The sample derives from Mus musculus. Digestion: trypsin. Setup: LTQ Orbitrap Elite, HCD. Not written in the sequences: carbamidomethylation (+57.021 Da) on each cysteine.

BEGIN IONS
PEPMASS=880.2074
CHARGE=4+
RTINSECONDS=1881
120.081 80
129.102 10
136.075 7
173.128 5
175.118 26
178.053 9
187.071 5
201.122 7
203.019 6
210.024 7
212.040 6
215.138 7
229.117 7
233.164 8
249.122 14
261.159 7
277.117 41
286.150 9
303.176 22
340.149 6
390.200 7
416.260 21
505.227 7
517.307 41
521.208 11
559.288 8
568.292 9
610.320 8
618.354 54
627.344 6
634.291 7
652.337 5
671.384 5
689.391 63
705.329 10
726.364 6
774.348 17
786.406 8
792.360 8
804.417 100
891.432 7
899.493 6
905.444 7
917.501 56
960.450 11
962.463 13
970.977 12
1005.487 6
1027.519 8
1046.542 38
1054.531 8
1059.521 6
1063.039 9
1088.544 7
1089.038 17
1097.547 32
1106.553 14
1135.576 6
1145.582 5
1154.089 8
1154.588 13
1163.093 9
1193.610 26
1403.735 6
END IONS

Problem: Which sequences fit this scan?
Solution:
- QAGEKIMYTLVSVPHGNDIASLFELDATTLQR 0.99

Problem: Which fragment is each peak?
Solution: 120.081 = imm F, 136.075 = imm Y, 173.128 = internal SL-CO, 175.118 = y1, 187.071 = internal GE, 201.122 = internal SL, 215.138 = internal TL, 229.117 = internal DI, 233.164 = internal LF-CO, 249.122 = b5-NH3++, 261.159 = internal LF, 277.117 = internal FE, 286.150 = y2-NH3, 303.176 = y2, 390.200 = internal LFE, 416.260 = y3, 505.227 = internal FELD, 517.307 = y4, 521.208 = internal PHGND, 559.288 = b10-H2O++, 568.292 = b10++, 610.320 = b6-NH3, 618.354 = y5, 627.344 = b6, 634.291 = internal PHGNDI, 652.337 = b12-H2O++, 671.384 = y6-H2O, 689.391 = y6, 786.406 = y7-H2O, 804.417 = y7, 899.493 = y8-H2O, 917.501 = y8, 962.463 = b18-NH3++, 970.977 = b18++, 1027.519 = b19++, 1046.542 = y9, 1054.531 = b20-NH3++, 1063.039 = b20++, 1097.547 = b21-H2O++, 1106.553 = b21++, 1135.576 = b10, 1154.089 = b22-H2O++, 1154.588 = b22-NH3++, 1163.093 = b22++, 1193.610 = y10

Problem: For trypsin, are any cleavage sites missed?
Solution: 1, located after K5.

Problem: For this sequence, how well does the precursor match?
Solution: The m/z should be 880.2053 in theory, so the error is +2.3 ppm.